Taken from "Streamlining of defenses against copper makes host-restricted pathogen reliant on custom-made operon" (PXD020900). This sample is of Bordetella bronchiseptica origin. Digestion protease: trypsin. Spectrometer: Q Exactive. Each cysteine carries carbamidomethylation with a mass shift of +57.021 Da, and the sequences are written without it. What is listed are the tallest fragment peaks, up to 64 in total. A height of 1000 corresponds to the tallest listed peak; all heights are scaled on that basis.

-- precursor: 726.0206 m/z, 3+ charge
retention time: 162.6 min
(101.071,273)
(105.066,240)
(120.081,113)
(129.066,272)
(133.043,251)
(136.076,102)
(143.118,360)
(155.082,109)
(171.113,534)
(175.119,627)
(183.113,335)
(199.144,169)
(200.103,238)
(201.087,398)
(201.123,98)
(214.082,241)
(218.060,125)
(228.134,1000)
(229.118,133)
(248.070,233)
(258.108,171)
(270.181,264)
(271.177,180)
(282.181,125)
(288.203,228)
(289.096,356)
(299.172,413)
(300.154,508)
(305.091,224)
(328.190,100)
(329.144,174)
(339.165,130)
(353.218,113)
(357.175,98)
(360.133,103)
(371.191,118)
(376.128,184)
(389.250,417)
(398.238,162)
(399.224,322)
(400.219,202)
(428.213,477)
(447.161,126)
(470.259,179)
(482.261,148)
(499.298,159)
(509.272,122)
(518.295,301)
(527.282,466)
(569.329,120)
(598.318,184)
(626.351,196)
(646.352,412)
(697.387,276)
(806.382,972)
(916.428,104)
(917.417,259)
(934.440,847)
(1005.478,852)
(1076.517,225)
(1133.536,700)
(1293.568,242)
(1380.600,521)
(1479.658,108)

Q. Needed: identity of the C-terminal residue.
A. R = arginine.

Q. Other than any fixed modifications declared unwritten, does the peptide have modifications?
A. No, there is none to report.

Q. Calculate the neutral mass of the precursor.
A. It comes to 2175.040 Da, via (m/z − 1.00728) × 3.

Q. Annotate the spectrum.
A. 101.071 is a2, 129.066 is b2, 133.043 is C(cam) immonium, 143.118 is AV-CO internal, 171.113 is AV internal, 175.119 is y1, 199.144 is VV internal, 200.103 is AQ internal, 201.087 is AE internal, 201.123 is EV-CO internal, 218.060 is CG internal, 228.134 is b3, 229.118 is EV internal, 248.070 is SC internal, 258.108 is QE internal, 270.181 is VVA internal, 271.177 is y2-NH3, 288.203 is y2, 289.096 is QC internal, 299.172 is b4, 300.154 is VAE internal, 305.091 is SCG internal, 360.133 is AQC internal, 371.191 is AVAE internal, 376.128 is SCGA internal, 389.250 is y3, 399.224 is VAEV internal, 400.219 is a5, 428.213 is b5, 509.272 is b6-H2O, 518.295 is y4, 527.282 is b6, 626.351 is b7, 646.352 is y5, 697.387 is b8, 806.382 is y6, 916.428 is y7-H2O, 917.417 is y7-NH3, 934.440 is y7, 1005.478 is y8, 1076.517 is y9, 1133.536 is y10, 1293.568 is y11, 1380.600 is y12, 1479.658 is y13

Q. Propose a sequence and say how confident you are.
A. GAVAEVVAVSCGAAQCQETLR - confident

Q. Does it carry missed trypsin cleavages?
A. The peptide contains none.

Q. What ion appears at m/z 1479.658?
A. Identity of m/z 1479.658: y13 - the last 13 residues (VSCGAAQCQETLR), charge 1+.